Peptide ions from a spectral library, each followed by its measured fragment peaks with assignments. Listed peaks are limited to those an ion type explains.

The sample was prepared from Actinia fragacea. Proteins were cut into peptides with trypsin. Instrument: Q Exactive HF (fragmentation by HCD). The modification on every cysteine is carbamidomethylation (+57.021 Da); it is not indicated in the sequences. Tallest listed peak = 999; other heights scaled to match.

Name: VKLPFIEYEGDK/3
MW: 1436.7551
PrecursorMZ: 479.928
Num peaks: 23
102.056 373 imm(E)
120.081 999 imm(F)
129.103 775 y1-H2O
130.087 205 y1-NH3
136.076 568 imm(Y)
147.113 414 y1
215.139 257 int. IE-CO
217.134 161 int. PF-CO
243.134 144 int. IE
245.129 137 int. PF
262.140 164 y2
265.118 161 int. EY-CO
293.114 132 int. EY
319.162 573 y3
358.213 158 int. LPF
430.194 227 y4-H2O
448.204 297 y4
486.307 181 int. KLPF
585.377 269 b5
611.267 532 y5
722.298 259 y6-H2O
740.309 544 y6
853.395 165 y7
Posterior probability: 99%